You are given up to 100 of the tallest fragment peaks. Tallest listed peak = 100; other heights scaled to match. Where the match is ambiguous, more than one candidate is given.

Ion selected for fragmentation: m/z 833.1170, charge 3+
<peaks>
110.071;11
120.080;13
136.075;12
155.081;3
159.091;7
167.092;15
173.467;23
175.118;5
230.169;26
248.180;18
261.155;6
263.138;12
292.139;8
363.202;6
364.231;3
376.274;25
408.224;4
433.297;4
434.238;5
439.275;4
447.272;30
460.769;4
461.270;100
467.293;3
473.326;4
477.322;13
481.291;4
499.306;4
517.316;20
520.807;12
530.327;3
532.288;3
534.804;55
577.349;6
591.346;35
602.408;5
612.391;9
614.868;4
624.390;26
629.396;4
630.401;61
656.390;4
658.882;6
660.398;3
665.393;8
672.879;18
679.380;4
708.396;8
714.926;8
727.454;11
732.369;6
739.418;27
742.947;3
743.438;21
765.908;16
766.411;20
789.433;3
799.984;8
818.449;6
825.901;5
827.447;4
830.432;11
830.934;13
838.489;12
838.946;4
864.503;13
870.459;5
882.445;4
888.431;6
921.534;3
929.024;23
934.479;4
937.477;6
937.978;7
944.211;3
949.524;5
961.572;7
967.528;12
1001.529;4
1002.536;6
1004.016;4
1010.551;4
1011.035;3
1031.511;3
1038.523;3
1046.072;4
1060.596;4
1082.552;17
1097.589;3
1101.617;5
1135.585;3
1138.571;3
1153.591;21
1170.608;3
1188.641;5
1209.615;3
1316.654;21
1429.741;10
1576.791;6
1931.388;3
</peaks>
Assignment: (tmt)-SLSIPH(cam)FLYADEVDFTK(tmt)
Confidence: probable
PTMs: a TMT 6/10/11-plex tag on the N-terminus, carbamidomethylation on H6 and a TMT 6/10/11-plex tag on K17; Chemical formula: C111[13C]8H179N23[15N]2O33; Theoretical neutral mass: 2496.3306 Da; Mass error: -0.6 ppm; Share of listed intensity explained: 62%; Backbone bonds with an ion: 14 of 16; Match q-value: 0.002; Taxon: Chaetomium thermophilum; Neutral mass: 2496.329 Da
Peak identities: b6++ (461.27) | b4 (630.40) | b7++ (534.80) | b8++ (591.35) | y4 (739.42) | tag ion (230.17) | y3 (624.39) | y1 (376.27) | y8 (1153.59) | y9 (1316.65) | b11++ M+1 (766.41) | b3 (517.32) | b9++ (672.88) | y7 (1082.55) | b11++ (765.91) | b12++ M+1 (830.93) | y2 (477.32) | immonium F (120.08) | immonium Y (136.08) | y6 (967.53) | y5 (838.49) | immonium H (110.07) | b5 (727.45) | b12++ (830.43) | y10 (1429.74) | b4-H2O (612.39) | int(PH(cam)) (292.14) | b10++ (708.40) | b14++ M+1 (937.98) | b14++ (937.48) | y6-H2O (949.52) | a4 (602.41) | b3-H2O (499.31) | precursor-NH3+++ (827.45) | y13++ (934.48) | b6 (921.53) | y8-H2O (1135.59)

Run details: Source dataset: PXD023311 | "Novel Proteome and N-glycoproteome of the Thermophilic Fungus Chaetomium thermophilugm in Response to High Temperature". The sample derives from Thermochaetoides thermophila. Experimental condition: strain: CGMCC 3.17990; material: mycelium; medium: CCM medium; time: 3 days growth; temperature: 30, 50 and 55 °C mixed in one TMT set; fraction: 7. Proteolytic enzyme: trypsin. Acquisition: HCD on Q Exactive Plus.